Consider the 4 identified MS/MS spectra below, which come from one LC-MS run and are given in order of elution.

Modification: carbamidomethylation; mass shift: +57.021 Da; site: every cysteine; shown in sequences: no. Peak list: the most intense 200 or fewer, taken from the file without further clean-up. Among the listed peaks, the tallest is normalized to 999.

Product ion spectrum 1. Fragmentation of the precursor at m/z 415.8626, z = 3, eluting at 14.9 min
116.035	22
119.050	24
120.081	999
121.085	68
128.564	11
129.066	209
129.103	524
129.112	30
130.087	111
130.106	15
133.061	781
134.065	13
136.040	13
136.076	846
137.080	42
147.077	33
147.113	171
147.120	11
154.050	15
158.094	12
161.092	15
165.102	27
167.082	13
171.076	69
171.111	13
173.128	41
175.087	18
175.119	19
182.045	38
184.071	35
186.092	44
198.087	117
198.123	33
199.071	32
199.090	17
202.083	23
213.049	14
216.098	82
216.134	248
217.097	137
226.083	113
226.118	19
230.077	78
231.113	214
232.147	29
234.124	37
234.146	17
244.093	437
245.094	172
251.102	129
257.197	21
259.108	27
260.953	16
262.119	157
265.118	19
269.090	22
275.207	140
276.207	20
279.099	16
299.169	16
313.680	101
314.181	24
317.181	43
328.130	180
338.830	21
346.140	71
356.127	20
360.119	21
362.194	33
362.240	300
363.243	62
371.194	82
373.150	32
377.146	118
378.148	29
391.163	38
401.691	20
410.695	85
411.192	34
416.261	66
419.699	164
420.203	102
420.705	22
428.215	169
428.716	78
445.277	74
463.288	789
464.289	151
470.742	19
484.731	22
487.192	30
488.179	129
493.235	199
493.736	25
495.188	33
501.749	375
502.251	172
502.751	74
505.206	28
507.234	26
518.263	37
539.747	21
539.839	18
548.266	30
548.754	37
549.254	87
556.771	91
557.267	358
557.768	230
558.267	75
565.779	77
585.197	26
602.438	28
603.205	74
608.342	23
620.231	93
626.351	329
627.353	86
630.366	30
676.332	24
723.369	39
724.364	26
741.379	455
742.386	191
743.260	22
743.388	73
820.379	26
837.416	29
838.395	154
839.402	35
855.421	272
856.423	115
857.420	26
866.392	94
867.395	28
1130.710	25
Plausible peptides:
#1 N[+0.9840]QFNDYTSKK [probable]
Calculated monoisotopic mass: 1244.5673 Da
Bonds covered: 9 of 9
Observed mass: 1244.566 Da
Order not shown by the fragments: none
Peaks accounted for:
mz,ion
120.081,immonium F
121.085,immonium F 13C
129.103,y1-H2O
130.087,y1-NH3
130.106,y1-H2O 13C
136.076,immonium Y
137.080,immonium Y 13C
147.113,y1
198.123,internal-SK-H2O
202.083,internal-ND-CO
216.098,a2
216.134,internal-SK
226.083,b2-H2O
230.077,internal-ND
232.147,y4^2+
234.124,internal-FN-CO
244.093,b2
245.094,b2 13C
251.102,internal-DY-CO
257.197,y2-H2O
262.119,internal-FN
265.118,internal-YT
275.207,y2
279.099,internal-DY
313.680,y5^2+
314.181,y5^2+ 13C
317.181,internal-TSK
362.240,y3
363.243,y3 13C
371.194,y6^2+
373.150,b3-H2O
377.146,internal-FND
378.148,internal-FND 13C
391.163,b3
419.699,y7-NH3^2+
420.203,y7-NH3^2+ 13C
420.705,y7-NH3^2+ 13C2
428.215,y7^2+
428.716,y7^2+ 13C
445.277,y4-H2O
463.288,y4
464.289,y4 13C
487.192,b4-H2O
488.179,b4-NH3
493.235,y8-NH3^2+
493.736,y8-NH3^2+ 13C
501.749,y8^2+
502.251,y8^2+ 13C
502.751,y8^2+ 13C2
505.206,b4
556.771,y9-H2O^2+
557.267,y9-NH3^2+
557.768,y9-NH3^2+ 13C
558.267,y9-NH3^2+ 13C2
565.779,y9^2+
603.205,b5-NH3
608.342,y5-H2O
620.231,b5
626.351,y5
627.353,y5 13C
723.369,y6-H2O
741.379,y6
742.386,y6 13C
743.388,y6 13C2
837.416,y7-H2O
838.395,y7-NH3
839.402,y7-NH3 13C
855.421,y7
856.423,y7 13C
857.420,y7 13C2

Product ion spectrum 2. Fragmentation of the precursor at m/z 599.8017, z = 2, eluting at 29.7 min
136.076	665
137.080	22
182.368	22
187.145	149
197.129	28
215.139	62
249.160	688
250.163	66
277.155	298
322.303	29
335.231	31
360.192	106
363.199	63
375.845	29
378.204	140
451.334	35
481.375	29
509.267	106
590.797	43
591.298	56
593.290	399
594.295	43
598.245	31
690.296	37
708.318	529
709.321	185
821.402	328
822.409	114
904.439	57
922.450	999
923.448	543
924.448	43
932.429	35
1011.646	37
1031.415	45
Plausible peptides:
#1 YLTLN[+0.9840]TESTR [confident]
Calculated monoisotopic mass: 1197.5877 Da
Bonds covered: 5 of 9
Observed mass: 1197.589 Da
Order not shown by the fragments: Y1-L2, T6-E7, S8-R10
Peaks accounted for:
mz,ion
136.076,immonium Y
137.080,immonium Y 13C
187.145,internal-LT-CO
197.129,internal-LT-H2O
215.139,internal-LT
249.160,a2
250.163,a2 13C
277.155,b2
360.192,b3-H2O
363.199,y3
378.204,b3
509.267,y9-H2O^2+
590.797,parent-H2O^2+
591.298,parent-H2O^2+ 13C
593.290,y5
594.295,y5 13C
708.318,y6
709.321,y6 13C
821.402,y7
822.409,y7 13C
904.439,y8-H2O
922.450,y8
923.448,y8 13C
924.448,y8 13C2

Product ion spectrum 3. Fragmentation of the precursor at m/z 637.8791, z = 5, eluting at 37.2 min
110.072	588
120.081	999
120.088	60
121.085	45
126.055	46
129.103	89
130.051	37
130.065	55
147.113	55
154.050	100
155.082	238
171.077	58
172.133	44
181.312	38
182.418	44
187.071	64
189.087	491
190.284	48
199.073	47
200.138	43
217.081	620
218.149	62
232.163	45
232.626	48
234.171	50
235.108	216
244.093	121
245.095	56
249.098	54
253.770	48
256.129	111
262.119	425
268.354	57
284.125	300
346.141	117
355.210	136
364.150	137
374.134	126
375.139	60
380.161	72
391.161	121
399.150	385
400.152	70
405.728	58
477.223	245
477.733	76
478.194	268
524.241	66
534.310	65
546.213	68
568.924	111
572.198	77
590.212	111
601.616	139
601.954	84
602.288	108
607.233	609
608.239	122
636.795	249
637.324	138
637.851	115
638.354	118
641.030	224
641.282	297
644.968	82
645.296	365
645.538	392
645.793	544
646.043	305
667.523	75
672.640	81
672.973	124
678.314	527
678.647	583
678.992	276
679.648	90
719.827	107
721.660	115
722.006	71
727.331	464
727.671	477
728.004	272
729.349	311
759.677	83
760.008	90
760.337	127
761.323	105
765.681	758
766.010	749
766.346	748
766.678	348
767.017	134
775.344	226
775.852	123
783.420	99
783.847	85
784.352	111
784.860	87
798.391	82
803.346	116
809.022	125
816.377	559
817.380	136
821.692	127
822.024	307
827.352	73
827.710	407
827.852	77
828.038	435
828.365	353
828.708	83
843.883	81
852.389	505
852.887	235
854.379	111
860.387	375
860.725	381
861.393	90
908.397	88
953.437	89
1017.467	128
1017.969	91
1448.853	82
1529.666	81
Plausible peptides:
#1 SEFNEPGEDFTEVHQNWNAHSSASEHAK picked at isotope +1 [probable]
Calculated monoisotopic mass: 3183.3554 Da
Bonds covered: 19 of 27
Observed mass: 3184.359 Da (M+1 peak)
Order not shown by the fragments: S1-E2, T11-E12, N16-A19, S22-E25
Peaks accounted for:
mz,ion
110.072,immonium H
120.081,immonium F
121.085,immonium F 13C
129.103,y1-H2O
147.113,y1
155.082,internal-PG
187.071,internal-GE
189.087,a2
199.073,b2-H2O
200.138,y2-H2O
217.081,b2
218.149,y2
244.093,internal-NE
262.119,internal-FN
284.125,internal-EPG
346.141,b3-H2O
355.210,y3
364.150,b3
391.161,internal-EFN
399.150,internal-PGED
400.152,internal-PGED 13C
477.223,y9^2+
478.194,b4
590.212,b5-NH3
601.616,y16^3+
601.954,y16^3+ 13C
602.288,y16^3+ 13C2
607.233,b5
608.239,b5 13C
678.314,y18^3+
678.647,y18^3+ 13C
719.827,y13^2+
727.331,y19^3+
727.671,y19^3+ 13C
728.004,y19^3+ 13C2
729.349,y7
761.323,b7
765.681,y20^3+
766.010,y20^3+ 13C
766.346,y20^3+ 13C2
766.678,y20^3+ 13C3
775.344,y14-NH3^2+
775.852,y14-NH3^2+ 13C
783.847,y14^2+
784.352,y14^2+ 13C
784.860,y14^2+ 13C2
816.377,y8
817.380,y8 13C
827.710,y22^3+
828.038,y22^3+ 13C
843.883,y15-NH3^2+
852.389,y15^2+
852.887,y15^2+ 13C
953.437,y9

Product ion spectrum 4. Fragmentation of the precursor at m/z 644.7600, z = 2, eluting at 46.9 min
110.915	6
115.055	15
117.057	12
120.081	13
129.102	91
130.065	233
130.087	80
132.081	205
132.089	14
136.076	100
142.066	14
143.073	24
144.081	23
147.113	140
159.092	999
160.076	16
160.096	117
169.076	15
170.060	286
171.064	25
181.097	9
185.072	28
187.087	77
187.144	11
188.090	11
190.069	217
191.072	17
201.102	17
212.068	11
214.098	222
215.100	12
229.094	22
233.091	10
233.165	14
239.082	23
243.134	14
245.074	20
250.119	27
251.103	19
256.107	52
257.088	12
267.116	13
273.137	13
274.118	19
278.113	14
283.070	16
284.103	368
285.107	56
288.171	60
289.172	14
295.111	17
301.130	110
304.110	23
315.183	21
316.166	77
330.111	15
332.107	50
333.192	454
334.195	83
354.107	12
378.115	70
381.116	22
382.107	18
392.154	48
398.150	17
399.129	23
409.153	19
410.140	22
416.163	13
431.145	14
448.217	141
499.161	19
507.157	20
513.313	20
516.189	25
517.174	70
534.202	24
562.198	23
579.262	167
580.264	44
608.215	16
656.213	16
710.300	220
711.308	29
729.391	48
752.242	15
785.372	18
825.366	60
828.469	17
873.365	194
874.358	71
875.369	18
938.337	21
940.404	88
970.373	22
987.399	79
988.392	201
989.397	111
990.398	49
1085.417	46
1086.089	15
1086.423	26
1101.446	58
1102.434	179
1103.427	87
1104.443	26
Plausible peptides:
#1 WNN[+0.9840]YMMDWK [confident]
Calculated monoisotopic mass: 1287.5053 Da
Bonds covered: 8 of 8
Observed mass: 1287.505 Da
Order not shown by the fragments: none
Peaks accounted for:
mz,ion
129.102,y1-H2O
130.087,y1-NH3
136.076,immonium Y
147.113,y1
159.092,immonium W
160.096,immonium W 13C
267.116,internal-YM-CO
273.137,a2
284.103,b2-NH3
285.107,b2-NH3 13C
295.111,internal-YM
301.130,b2
315.183,y2-H2O
316.166,y2-NH3
333.192,y2
334.195,y2 13C
378.115,internal-MMD
398.150,b3-H2O
399.129,b3-NH3
410.140,internal-N[+0.9840]YM
448.217,y3
562.198,b4-NH3
579.262,y4
580.264,y4 13C
710.300,y5
711.308,y5 13C
873.365,y6
970.373,y7-H2O
988.392,y7
989.397,y7 13C
990.398,y7 13C2
1085.417,y8-NH3
1086.423,y8-NH3 13C
1102.434,y8

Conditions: Sample: Homo sapiens. enzyme=trypsin. The experiment used HCD for fragmentation.